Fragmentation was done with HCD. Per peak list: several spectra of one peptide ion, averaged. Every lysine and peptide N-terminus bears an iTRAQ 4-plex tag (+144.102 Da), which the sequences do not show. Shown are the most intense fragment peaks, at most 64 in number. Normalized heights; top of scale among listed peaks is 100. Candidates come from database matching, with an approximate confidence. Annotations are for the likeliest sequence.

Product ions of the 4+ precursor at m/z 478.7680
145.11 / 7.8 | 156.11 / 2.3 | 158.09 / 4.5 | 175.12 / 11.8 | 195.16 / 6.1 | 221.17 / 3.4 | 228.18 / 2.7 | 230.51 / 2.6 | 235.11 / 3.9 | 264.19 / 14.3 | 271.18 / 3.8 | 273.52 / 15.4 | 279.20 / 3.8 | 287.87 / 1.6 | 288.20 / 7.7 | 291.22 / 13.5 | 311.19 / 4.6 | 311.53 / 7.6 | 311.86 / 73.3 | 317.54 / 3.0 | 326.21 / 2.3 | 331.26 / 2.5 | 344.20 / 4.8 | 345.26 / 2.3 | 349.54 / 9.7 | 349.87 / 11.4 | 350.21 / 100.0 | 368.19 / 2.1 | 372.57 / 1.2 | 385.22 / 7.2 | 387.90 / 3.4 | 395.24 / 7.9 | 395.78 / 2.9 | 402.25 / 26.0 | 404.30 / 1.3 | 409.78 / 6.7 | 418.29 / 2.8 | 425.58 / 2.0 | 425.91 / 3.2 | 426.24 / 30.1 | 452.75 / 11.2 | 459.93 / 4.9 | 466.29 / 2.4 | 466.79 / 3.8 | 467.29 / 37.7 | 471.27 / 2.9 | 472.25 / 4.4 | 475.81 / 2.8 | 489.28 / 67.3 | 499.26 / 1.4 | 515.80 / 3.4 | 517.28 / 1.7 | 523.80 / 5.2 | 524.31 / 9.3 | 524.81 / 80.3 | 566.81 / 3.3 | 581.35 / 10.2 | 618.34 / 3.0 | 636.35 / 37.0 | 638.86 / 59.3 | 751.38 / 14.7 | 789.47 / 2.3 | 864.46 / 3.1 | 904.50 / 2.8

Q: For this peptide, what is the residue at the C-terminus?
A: R (arginine).

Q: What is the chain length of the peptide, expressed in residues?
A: 12 residues in total.

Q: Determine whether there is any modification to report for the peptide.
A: None.

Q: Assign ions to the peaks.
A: y1 (175.12), y2 (288.20), y3 (402.25), y4 (489.28), y5 (636.35), y6 (751.38), y7 (864.46), b2(2+) (345.26), b2(3+) (230.51), b3(2+) (409.78), b3(3+) (273.52), b4(2+) (467.29), b4(3+) (311.86), b5(2+) (524.81), b5(3+) (350.21), b6(2+) (581.35), b6(3+) (387.90), b7(2+) (638.86), b7(3+) (426.24), y1-NH3 (158.09), y2-NH3 (271.18), y3-NH3 (385.22), y4-H2O (471.27), y4-NH3 (472.25), y5-H2O (618.34), b5-H2O(2+) (515.80), internal FS (235.11), internal KED-H2O (499.26), internal KED (517.28), cleaved tag (145.11)

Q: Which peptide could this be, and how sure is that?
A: KKEDDLDFSNLR (near certain)